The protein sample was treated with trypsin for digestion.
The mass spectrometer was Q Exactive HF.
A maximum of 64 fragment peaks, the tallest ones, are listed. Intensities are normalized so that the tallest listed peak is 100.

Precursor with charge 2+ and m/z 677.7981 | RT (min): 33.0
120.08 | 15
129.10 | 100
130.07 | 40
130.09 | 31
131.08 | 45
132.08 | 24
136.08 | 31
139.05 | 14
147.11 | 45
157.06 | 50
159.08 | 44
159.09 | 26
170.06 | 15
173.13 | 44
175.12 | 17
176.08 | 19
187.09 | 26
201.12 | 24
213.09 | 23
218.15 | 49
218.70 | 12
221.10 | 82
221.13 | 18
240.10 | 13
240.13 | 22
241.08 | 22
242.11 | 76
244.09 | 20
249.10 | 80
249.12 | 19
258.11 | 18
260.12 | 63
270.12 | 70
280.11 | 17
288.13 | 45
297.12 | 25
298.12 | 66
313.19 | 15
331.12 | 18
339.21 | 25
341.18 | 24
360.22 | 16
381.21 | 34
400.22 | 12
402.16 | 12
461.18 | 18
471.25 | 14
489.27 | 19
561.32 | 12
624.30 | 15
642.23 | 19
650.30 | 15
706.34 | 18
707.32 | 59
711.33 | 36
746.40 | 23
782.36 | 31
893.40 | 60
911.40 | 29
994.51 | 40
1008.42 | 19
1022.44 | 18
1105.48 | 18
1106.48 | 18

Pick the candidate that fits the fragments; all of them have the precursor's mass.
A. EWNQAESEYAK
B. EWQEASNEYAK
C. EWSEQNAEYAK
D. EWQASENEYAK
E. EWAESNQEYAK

B, that is, EWQEASNEYAK. Tally of matched b and y ions: 3 for A, 7 for B, 3 for C, 5 for D and 3 for E.

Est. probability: 99%
Fragment ions:
y1-H2O: 129.10
y1-NH3: 130.09
immonium Y: 136.08
y1: 147.11
immonium W: 159.09
y2-NH3: 201.12
y2: 218.15
a2: 288.13
b2-H2O: 298.12
internal SNE: 331.12
y3: 381.21
internal EASN: 402.16
y5: 624.30
y6: 711.33
y7: 782.36
y8-H2O: 893.40
y8: 911.40
y9-NH3: 1022.44
Another precursor seems to contribute: SATVTFEKEAAAK (2+, m/z 676.86): b2 159.08, b3 260.12, y4 360.22, y5 489.27, y7 746.40, y9 994.51